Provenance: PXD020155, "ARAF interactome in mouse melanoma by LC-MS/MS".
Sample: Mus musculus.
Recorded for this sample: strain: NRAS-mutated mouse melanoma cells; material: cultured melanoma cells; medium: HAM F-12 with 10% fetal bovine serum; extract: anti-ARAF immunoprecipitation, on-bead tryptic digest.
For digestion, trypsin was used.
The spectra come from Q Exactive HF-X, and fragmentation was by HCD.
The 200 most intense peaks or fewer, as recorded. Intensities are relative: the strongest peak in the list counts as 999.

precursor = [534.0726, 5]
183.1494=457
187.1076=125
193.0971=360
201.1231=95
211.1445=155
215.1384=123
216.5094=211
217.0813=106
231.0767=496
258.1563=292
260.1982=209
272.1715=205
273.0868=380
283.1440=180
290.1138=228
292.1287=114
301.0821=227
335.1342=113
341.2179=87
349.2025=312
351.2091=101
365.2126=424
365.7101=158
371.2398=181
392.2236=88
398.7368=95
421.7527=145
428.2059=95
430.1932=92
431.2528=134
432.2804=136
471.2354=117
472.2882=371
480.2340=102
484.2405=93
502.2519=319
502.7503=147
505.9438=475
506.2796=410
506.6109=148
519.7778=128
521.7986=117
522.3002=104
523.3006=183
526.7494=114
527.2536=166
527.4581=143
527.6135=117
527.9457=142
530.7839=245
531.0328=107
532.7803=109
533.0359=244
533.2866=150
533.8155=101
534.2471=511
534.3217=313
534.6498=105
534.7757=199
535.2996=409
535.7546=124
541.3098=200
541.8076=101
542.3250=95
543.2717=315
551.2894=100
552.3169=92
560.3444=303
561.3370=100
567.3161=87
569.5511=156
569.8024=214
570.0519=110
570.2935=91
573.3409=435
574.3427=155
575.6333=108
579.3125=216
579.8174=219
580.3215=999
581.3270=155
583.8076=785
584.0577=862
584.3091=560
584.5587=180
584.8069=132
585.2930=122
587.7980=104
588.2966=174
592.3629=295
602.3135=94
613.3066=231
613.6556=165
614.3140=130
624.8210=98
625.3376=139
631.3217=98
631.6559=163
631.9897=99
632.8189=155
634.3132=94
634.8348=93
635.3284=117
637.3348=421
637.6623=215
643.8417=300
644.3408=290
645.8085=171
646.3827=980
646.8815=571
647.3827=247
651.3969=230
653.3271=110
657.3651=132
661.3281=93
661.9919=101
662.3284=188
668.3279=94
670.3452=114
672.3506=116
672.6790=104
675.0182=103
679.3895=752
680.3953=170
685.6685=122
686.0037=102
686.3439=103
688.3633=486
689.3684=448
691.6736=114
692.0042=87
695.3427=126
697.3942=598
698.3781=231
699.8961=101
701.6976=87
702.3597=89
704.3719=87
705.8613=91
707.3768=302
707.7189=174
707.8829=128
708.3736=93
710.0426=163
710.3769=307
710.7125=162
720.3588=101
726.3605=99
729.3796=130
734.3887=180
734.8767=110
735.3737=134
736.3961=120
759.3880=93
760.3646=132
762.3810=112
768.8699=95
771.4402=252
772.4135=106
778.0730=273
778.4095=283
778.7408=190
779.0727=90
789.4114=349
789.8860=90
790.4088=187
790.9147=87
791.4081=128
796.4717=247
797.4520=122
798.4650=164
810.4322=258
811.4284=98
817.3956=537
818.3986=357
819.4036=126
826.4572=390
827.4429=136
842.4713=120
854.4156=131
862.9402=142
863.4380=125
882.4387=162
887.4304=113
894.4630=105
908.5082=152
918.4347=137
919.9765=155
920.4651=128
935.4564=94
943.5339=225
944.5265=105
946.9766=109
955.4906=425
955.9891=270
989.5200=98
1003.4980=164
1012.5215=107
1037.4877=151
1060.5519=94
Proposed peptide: NGYGFINRNDTKEDVFVHQTAIK (0.99)
Elemental formula: C118H180N34O37
Theoretical neutral mass: 2665.3249 Da
Share of listed intensity explained: 19%
Neutral mass: 2665.327 Da
Assigned peaks: 679.3895 is y6-18, 697.3942 is y6, 505.9438 is y13^3, 506.2796 is y13^3 isotope, 349.2025 is y6^2, 710.3769 is y18^3 isotope, 560.3444 is y5, 643.8417 is y11^2, 644.3408 is y11^2 isotope, 778.4095 is y20^3 isotope, 778.0730 is y20^3, 796.4717 is y7, 943.5339 is y8, 579.8174 is y10^2 isotope, 579.3125 is y10^2, 260.1982 is y2, 778.7408 is y20^3 2nd isotope, 680.3953 is y6-18 isotope, 710.0426 is y18^3, 710.7125 is y18^3 2nd isotope, 506.6109 is y13^3 2nd isotope, 432.2804 is y4, 521.7986 is y9^2, 635.3284 is y11-17^2, 672.3506 is y17^3, 335.1342 is b3, 522.3002 is y9^2 isotope, 672.6790 is y17^3 isotope, 398.7368 is y7^2, 542.3250 is y5-18, 634.8348 is y11-18^2, 779.0727 is y20^3 3rd isotope
Probably mixed in: GEKDIPGLTDTTVPR (3+, m/z 533.62): 272.1715 is y2, 371.2398 is y3, 430.1932 is b4, 472.2882 is y4, 688.3633 is y6, 789.4114 is y7, 810.4322 is b8